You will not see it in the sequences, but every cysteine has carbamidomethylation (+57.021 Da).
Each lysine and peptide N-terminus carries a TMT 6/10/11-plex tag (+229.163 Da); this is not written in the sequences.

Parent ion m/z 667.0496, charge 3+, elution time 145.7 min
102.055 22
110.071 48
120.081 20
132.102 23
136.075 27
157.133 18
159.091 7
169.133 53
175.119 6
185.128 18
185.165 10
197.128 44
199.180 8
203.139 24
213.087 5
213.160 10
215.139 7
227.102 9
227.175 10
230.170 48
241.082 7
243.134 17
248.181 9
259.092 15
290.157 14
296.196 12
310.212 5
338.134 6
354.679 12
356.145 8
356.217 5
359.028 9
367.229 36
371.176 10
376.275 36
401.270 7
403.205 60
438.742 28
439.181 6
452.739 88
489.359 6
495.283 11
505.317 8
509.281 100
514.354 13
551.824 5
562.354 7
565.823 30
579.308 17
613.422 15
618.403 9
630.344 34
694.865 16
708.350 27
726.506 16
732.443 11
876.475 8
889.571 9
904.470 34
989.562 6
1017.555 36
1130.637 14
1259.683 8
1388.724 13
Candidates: {"HPDEPVLLEEPVVLAL": 0.99}
PTMs: only the fixed ones | Formula: C90[13C]4H152N19[15N]O27 | Bond coverage: 12 of 15 | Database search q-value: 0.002 | Protein match: Aldo-keto reductase family 1 member A1 (Akr1a1, Q9JII6) | Residues: 222-237 | Neutral mass: 1998.127 Da
Annotated peaks: imm. E at 102.055, imm. H at 110.071, y1 at 132.102, int PV-CO at 169.133, y2-H2O at 185.128, int VL-CO at 185.165, int PV at 197.128, int LL-CO at 199.180, y2 at 203.139, int PD at 213.087, int VL at 213.160, int LE-CO at 215.139, int EP at 227.102, int LL at 227.175, tag ion at 230.170, int EE-H2O at 241.082, int LE at 243.134, int EE at 259.092, b3++ at 290.157, int PVV at 296.196, int PVL at 310.212, int EEP-H2O at 338.134, b4++ at 354.679, int EEP at 356.145, int LLE at 356.217, b1 at 367.229, b5++ at 403.205, int PDEP at 439.181, b6++ at 452.739, b7++ at 509.281, y5 at 514.354, b8++ at 565.823, b3 at 579.308, b9++ at 630.344, b10++ at 694.865, b4 at 708.350, a6 at 876.475, b6 at 904.470, a7 at 989.562, b7 at 1017.555, b8 at 1130.637, b9 at 1259.683, b10 at 1388.724

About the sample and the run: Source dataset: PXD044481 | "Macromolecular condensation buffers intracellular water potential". Source organism: Mus musculus. Protease: trypsin. Instrument = Q Exactive; fragmentation = HCD.